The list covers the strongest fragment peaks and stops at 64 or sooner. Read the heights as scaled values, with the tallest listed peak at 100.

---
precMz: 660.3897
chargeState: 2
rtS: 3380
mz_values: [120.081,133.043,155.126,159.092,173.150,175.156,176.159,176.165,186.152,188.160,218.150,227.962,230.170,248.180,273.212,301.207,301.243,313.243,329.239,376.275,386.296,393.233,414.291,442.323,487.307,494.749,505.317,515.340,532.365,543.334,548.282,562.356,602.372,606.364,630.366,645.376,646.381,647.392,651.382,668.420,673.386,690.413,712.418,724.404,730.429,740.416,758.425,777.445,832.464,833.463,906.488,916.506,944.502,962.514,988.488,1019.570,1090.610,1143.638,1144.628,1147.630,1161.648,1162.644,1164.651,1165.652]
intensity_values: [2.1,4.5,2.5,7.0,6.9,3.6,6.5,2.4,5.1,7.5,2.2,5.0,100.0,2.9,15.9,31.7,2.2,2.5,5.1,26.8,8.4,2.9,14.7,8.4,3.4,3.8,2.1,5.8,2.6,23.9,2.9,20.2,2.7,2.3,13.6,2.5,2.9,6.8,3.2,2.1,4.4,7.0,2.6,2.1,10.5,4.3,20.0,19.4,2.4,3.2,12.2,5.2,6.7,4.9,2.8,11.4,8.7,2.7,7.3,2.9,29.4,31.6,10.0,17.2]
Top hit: [TMT6plex]-AIESQWK[TMT6plex]
Chance of being right: 0.99
Modified residues: a TMT 6/10/11-plex tag on the N-terminus and a TMT 6/10/11-plex tag on K7
Molecular formula: C55[13C]8H100N12[15N]2O16
Mass error: -0.2 ppm
Matched intensity: 62%
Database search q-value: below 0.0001
Precursor neutral mass: 1318.765 Da
Explained peaks: 159.092: immonium W, 230.170: whole tag, 273.212: a1, 301.207: b1, 376.275: y1, 386.296: a2, 414.291: b2, 515.340: a3, 543.334: b3, 562.356: y2, 602.372: a4, 630.366: b4, 651.382: parent-H2O++, 673.386: y3-NH3, 690.413: y3, 730.429: a5, 740.416: b5-H2O, 758.425: b5, 777.445: y4, 906.488: y5, 916.506: a6, 944.502: b6, 1019.570: y6

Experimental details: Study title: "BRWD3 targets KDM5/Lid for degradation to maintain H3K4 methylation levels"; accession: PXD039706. In terms of species, the sample is from Drosophila melanogaster. The sample: material: embryos; time: 18-24 h after egg laying; extract: anti-HA immunoprecipitation; mixed conditions: BRWD3-HA IP and Oregon-R control IP, 3 replicates each. The digest was prepared with trypsin. The fragmentation method was HCD, and the measurements were made on Orbitrap Fusion.